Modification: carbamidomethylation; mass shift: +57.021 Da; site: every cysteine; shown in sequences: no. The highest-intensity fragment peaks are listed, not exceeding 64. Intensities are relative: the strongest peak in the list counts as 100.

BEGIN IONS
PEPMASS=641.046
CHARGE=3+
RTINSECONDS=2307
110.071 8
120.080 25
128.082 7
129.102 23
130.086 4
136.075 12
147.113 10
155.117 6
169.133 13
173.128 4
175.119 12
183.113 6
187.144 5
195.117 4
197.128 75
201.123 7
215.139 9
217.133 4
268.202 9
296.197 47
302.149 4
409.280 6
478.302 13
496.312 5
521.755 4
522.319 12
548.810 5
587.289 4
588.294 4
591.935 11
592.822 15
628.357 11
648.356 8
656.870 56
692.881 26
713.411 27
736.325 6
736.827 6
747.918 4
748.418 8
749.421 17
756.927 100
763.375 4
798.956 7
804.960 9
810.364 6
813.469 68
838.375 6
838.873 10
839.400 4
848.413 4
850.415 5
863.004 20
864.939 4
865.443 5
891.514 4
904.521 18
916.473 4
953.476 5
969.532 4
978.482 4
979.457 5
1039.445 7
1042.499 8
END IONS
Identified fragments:
y13++	756.927
b2	197.128
y14++	813.469
y11++	656.870
b3	296.197
y12++	713.411
y1-H2O	129.102
y15++	863.004
a2	169.133
b5-H2O	478.302
y8++	522.319
y10++	628.357
y1	147.113
a3	268.202
y14-NH3++	804.960
TI internal	215.139
y11-NH3++	648.356
y13-NH3++	748.418
IS internal	201.123
IS-H2O internal	183.113
b4	409.280
b5	496.312
TI-CO internal	187.144
y1-NH3	130.086
y16++	891.514
IS-CO internal	173.128
y13-H2O++	747.918
Suggested sequence: (+26.02)-IGVISIGPDREQTIIRK
Confidence: likely, 75%
Precursor neutral mass: 1920.116 Da

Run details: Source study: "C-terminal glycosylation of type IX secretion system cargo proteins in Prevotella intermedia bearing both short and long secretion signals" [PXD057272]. This sample is of Prevotella intermedia ATCC 25611 = DSM 20706 origin. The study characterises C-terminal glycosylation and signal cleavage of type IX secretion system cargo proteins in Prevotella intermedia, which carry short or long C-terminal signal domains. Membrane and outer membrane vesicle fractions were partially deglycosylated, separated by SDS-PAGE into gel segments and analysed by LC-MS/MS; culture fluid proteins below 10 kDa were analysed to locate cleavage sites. The sample: strain: ATCC 25611; medium: brain-heart infusion and tryptic soy broth with hemin, vitamin K and cysteine; time: 24 h growth. enzyme=trypsin. The instrument used was Orbitrap Fusion Lumos.